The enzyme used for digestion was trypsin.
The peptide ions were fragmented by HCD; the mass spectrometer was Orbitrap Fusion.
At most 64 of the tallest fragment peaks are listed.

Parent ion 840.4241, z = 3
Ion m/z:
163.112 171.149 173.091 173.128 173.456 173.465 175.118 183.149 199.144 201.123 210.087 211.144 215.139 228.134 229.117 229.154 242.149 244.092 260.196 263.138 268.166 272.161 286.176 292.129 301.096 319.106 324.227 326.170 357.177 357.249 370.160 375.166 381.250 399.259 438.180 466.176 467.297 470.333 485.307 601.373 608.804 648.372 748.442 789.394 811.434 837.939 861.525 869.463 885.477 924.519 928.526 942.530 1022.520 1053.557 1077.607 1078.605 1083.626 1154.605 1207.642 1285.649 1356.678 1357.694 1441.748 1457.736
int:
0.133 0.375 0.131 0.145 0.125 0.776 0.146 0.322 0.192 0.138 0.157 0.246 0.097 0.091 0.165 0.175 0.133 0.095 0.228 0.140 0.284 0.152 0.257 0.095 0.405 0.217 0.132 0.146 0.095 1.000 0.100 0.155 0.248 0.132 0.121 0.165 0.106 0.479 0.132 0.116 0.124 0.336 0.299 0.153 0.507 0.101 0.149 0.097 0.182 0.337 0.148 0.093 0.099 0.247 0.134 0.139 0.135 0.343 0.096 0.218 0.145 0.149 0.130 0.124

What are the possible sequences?
ASC[+57.0215]FPILTATTAMTELYYQPLK (prob. 99%)

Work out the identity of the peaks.
mz,ion
260.196,y2
268.166,int(LTA-H2O)
286.176,int(LTA)
301.096,b3-H2O
319.106,b3
324.227,int(PIL)
357.249,y3
399.259,int(ILTA)
438.180,a4
466.176,b4
467.297,y4-H2O
485.307,y4
648.372,y5
789.394,b7
811.434,y6
924.519,y7
1053.557,y8
1154.605,y9
1285.649,y10
1356.678,y11
1457.736,y12

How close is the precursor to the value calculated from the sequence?
Error +0.7 ppm vs. calculated m/z 840.4235.

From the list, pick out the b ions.
b3, b4 and b7.